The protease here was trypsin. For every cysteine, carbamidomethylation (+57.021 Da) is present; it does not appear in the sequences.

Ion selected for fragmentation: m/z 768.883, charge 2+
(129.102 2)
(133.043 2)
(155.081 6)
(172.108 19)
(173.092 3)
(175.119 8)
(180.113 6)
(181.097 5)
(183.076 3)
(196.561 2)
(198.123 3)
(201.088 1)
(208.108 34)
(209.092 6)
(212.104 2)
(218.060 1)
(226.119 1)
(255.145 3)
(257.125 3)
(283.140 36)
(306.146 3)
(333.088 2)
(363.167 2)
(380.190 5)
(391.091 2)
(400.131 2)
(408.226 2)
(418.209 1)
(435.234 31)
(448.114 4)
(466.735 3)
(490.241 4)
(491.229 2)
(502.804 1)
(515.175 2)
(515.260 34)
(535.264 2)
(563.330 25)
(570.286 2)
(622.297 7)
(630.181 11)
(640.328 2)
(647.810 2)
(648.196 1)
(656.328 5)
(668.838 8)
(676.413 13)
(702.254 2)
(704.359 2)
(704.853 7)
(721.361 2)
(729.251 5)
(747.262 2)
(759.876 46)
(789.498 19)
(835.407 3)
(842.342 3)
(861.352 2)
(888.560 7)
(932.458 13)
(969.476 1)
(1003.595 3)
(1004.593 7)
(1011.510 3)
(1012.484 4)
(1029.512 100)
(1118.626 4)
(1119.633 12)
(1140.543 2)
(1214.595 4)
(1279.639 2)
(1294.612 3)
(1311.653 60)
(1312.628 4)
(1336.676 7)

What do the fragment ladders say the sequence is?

With m/z 768.883 and charge 2+, the precursor has a neutral mass of 1535.751 Da.

y ladder from the C-terminus, baseline water + proton = 19.018:
y1 175.119: +156.101 = R
y? 535.264: +360.145 = a gap, left open
y? 622.297: +87.033 = S
y? 721.361: +99.064 = V
y? 835.407: +114.046 = N
y? 932.458: +97.051 = P
y? 1029.512: +97.054 = P
y? 1214.595: +185.083 = a gap (could be A + N, or G + Q, in either order)
y? 1311.653: +97.058 = P
What is left from the last y ion to MH+: 225.11 = a gap (could be P + Q, in either order)

b series, read from the N-terminus, starting from a proton (1.007):
b2 226.119: +225.112 = a gap (could be P + Q, in either order)
b4 380.190: +154.071 = a gap (could be G + P, in either order)

From b 380.190, y 1214.595 and the neutral mass: 57.02 = G
From b 380.190, y 1029.512 and the neutral mass: 128.06 = Q

So far the sequence reads {225.112}PGQPPNVS{360.145}R, with masses in place of the unread parts.

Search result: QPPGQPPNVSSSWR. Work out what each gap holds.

QP weighs 225.111, for the gap of 225.112.
SSW weighs 360.143, for the gap of 360.145.
The whole peptide comes to 1535.748 Da, against 1535.751 measured.

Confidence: 99%
Peaks accounted for:
  155.081 internal-PG
  175.119 y1
  198.123 a2
  208.108 b2-H2O
  209.092 b2-NH3
  212.104 internal-PN
  226.119 b2
  283.140 internal-PGQ
  306.146 b3-NH3
  363.167 b4-NH3
  380.190 b4
  408.226 internal-PPNV
  418.209 y7++
  466.735 y8++
  490.241 b5-H2O
  491.229 b5-NH3
  515.260 y9++
  535.264 y4
  570.286 y10-H2O++
  622.297 y5
  647.810 y12-NH3++
  656.328 y12++
  704.853 y13++
  721.361 y6
  759.876 precursor-H2O++
  835.407 y7
  932.458 y8
  1011.510 y9-H2O
  1012.484 y9-NH3
  1029.512 y9
  1140.543 y10-NH3
  1214.595 y11
  1294.612 y12-NH3
  1311.653 y12